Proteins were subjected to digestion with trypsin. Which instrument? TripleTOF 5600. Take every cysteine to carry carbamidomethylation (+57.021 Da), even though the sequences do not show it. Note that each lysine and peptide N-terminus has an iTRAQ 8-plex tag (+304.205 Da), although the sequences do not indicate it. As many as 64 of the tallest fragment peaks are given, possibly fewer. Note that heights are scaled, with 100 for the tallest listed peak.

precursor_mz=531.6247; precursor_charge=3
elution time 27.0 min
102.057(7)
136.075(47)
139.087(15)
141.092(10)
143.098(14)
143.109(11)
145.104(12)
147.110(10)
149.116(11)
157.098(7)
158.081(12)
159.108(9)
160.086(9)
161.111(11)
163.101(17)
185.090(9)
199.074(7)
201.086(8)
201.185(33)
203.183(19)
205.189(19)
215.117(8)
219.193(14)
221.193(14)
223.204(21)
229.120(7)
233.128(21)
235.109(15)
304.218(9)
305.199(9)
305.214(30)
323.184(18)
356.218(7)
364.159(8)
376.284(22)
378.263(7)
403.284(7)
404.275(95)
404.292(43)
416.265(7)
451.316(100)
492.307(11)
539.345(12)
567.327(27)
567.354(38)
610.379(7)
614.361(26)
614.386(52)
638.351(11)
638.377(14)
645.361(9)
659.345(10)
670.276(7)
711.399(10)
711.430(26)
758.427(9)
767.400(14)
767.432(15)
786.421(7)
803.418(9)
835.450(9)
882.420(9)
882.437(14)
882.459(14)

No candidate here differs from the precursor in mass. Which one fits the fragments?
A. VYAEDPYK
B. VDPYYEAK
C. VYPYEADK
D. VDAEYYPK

Choice A, VYAEDPYK.

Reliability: high
Assignments:
- y1, 451.316
- y2, 614.386
- y3, 711.430
- y3 2+, 356.218
- b1, 404.275
- b2, 567.354
- b3, 638.377
- b4, 767.432
- b5, 882.459
- a1, 376.284
- a2, 539.345
- a3, 610.379
- int. AE, 201.086
- Y immonium, 136.075